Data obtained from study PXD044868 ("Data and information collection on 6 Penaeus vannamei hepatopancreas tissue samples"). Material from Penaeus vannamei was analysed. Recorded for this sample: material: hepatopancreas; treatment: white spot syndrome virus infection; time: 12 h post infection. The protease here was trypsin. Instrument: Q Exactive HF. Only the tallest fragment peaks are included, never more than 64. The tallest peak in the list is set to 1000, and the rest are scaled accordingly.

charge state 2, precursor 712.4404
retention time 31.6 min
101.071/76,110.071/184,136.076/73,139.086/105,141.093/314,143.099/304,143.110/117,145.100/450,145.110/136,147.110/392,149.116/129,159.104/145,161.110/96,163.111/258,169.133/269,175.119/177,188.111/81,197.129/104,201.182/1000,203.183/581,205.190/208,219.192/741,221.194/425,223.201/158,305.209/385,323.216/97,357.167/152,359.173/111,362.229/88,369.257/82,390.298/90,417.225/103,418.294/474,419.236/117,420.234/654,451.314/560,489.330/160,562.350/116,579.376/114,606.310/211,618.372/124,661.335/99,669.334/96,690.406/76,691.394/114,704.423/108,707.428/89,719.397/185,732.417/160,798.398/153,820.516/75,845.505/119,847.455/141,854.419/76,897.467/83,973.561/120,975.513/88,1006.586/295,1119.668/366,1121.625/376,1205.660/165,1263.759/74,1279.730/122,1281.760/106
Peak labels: 451.31 (y1); 418.29 (b1); 1006.59 (y6); 489.33 (b2); 732.42 (b4); 618.37 (b3); 973.56 (b6); 845.51 (b5); 562.35 (y2-17); 579.38 (y2); 704.42 (a4); 390.30 (a1); 101.07 (imm(Q))
Leading candidate: [+304.2054]-LAENLQK[+304.2054], probability 0.99
Calculated monoisotopic mass: 1422.8656 Da; Intensity explained: 19%; Cleavages seen: 6 of 6; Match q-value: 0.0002; From protein: isocitrate dehydrogenase (NADP(+)) (C7M84_010014, A0A3R7M382); Species: Penaeus vannamei; Observed mass: 1422.866 Da; Residues whose order the peaks leave open: none